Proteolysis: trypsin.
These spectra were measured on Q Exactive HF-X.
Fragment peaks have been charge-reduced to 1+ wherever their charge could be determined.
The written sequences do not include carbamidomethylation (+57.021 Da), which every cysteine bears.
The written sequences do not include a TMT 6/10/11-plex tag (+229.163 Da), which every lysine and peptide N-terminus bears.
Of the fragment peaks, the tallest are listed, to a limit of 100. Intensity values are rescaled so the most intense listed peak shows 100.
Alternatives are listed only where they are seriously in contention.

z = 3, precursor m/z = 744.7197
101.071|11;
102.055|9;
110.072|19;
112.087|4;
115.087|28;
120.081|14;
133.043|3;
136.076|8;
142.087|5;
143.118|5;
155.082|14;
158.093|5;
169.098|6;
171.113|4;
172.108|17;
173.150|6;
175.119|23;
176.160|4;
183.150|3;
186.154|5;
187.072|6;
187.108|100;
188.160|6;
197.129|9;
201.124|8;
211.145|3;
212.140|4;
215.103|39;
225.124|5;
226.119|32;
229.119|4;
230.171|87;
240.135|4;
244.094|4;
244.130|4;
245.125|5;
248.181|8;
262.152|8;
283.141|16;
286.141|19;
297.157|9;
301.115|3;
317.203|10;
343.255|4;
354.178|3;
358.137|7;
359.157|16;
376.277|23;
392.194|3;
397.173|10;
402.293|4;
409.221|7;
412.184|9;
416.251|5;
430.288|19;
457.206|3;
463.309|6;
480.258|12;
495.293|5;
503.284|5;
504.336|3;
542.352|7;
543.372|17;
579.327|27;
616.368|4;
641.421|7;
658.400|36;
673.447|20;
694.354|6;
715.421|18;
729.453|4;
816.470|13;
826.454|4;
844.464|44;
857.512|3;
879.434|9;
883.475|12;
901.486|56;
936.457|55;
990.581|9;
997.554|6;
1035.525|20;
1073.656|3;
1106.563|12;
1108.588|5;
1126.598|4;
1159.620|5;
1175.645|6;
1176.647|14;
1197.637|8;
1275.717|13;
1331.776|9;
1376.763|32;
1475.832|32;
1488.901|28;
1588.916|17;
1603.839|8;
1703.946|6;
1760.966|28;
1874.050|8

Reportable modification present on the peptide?
No, none.

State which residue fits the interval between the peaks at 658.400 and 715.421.
It works out to 57.021, which fits glycine (G) (residue mass 57.021).

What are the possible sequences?
SLLDGEGPQAVGGQDVAFSR (0.99)

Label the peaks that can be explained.
101.071 is Q immonium; 102.055 is E immonium; 112.087 is R-NH3 immonium; 120.081 is F immonium; 158.093 is y1-NH3; 175.119 is y1; 230.171 is whole tag; 244.094 is internal GEG; 245.125 is y2-NH3; 262.152 is y2; 283.141 is internal GPQ; 286.141 is internal LDG; 297.157 is internal PQA; 301.115 is internal GQD; 317.203 is b1; 354.178 is internal GPQA; 358.137 is internal GGQD; 392.194 is y3-NH3; 402.293 is a2; 409.221 is y3; 412.184 is internal EGPQ; 430.288 is b2; 480.258 is y4; 543.372 is b3; 579.327 is y5; 658.400 is b4; 694.354 is y6; 715.421 is b5; 816.470 is a6; 826.454 is b6-H2O; 844.464 is b6; 879.434 is y8; 883.475 is b7-H2O; 901.486 is b7; 936.457 is y9; 1035.525 is y10; 1106.563 is y11; 1108.588 is b9-H2O; 1126.598 is b9; 1197.637 is b10

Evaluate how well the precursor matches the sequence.
Calculated m/z: 744.7201; error: -0.6 ppm.

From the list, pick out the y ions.
y1, y2, y3, y4, y5, y6, y8, y9, y10 and y11.

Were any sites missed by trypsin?
Missed cleavages: none.